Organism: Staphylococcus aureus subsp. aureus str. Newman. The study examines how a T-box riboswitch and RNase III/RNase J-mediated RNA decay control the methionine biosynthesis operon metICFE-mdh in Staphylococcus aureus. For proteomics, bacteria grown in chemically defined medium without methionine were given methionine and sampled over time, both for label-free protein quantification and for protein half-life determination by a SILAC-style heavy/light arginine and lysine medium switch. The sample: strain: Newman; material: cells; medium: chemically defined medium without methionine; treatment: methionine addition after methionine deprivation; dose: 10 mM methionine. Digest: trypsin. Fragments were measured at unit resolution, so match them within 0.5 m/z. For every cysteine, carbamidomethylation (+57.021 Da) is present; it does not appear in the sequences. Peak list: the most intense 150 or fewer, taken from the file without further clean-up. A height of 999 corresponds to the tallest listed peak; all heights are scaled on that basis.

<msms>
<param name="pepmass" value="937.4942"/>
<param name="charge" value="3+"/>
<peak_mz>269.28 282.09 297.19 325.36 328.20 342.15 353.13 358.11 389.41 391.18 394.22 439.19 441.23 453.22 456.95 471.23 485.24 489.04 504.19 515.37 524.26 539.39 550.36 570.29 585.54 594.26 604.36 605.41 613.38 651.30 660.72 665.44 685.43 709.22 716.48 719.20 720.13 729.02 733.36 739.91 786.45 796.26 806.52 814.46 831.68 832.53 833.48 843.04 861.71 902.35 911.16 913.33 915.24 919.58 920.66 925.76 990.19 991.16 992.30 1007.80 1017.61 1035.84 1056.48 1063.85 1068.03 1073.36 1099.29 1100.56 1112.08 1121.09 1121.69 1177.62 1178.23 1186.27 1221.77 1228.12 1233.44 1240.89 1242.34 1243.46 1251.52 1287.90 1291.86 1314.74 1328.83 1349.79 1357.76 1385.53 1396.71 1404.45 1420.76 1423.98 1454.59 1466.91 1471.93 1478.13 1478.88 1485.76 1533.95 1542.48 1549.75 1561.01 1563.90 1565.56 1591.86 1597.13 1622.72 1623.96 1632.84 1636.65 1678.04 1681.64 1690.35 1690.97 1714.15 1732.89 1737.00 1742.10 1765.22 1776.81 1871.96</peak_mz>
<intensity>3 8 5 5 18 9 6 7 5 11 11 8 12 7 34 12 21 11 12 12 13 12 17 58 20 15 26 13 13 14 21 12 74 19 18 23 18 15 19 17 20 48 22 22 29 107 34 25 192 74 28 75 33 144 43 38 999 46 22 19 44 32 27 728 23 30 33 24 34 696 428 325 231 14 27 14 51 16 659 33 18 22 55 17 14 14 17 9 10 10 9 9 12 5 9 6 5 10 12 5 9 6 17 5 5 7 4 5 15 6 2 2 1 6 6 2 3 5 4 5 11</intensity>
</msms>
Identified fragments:
570.29: b5
660.72: y19(3+)
685.43: b6
796.26: y15(2+)
814.46: b7-18
831.68: y16(2+)
832.53: b7
833.48: b7 M+1
861.71: y24(3+)
902.35: b18(2+)
913.33: y17(2+)
990.19: y19(2+)
1063.85: y20(2+)
1112.08: y21-18(2+)
1121.09: y21(2+)
1177.62: y22(2+)
1242.34: y23(2+)
1291.86: y24(2+)
Likeliest peptide: DLVELDFPGYAIGGLSVGEPK(+8.01)PVMYK(+8.01) (probable)
Modifications: a heavy SILAC label on K21 and a heavy SILAC label on K26; Elemental formula: C118[13C]12H200N24[15N]4O38S; Calculated mass: 2809.4583 Da; Precursor error: +0.9 ppm; Matched intensity: 65%; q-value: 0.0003; Stretches of unproven order: D1-L2, P8-G9, I12-G18, E19-K26